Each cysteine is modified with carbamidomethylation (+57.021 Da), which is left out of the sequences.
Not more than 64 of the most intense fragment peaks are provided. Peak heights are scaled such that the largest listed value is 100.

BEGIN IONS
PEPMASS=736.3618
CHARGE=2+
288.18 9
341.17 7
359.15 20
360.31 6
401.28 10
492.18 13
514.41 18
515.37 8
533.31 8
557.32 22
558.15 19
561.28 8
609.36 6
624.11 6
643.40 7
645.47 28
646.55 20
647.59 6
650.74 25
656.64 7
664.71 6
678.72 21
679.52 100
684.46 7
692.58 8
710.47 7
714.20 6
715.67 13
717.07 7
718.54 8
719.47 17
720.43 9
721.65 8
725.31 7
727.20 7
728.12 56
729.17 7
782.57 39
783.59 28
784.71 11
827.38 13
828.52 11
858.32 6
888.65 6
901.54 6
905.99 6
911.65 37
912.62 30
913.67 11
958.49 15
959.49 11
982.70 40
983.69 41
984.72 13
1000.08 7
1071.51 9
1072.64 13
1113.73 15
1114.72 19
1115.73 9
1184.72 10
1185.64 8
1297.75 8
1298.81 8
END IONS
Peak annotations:
- 288.18: y2
- 401.28: y3
- 514.41: y4
- 645.47: y5
- 782.57: y6
- 911.65: y7
- 982.70: y8
- 1113.73: y9
- 557.32: y9 2+
- 359.15: b3
- 561.28: b5
- 827.38: b7
- 958.49: b8
- 1071.51: b9
- 1184.72: b10
- 1297.75: b11
- 341.17: b3-H2O
- 533.31: a5
- 360.31: b3 iso1
- 515.37: y4 iso1
- 959.49: b8 iso1
- 1185.64: b10 iso1
- 1298.81: b11 iso1
Matches: {"DGWMAEHMLILR": "99%"}
PTMs: none | Chemical formula: C65H102N18O17S2 | Calculated mass: 1470.7112 Da | Share of listed intensity explained: 36% | Backbone bonds with an ion: 9 of 11

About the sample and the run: Recorded for this sample: organism: Homo sapiens; material: ancient dental calculus; protein fraction: insoluble (GuHCl). Enzyme: trypsin. Fragment m/z values are accurate only to about 0.5.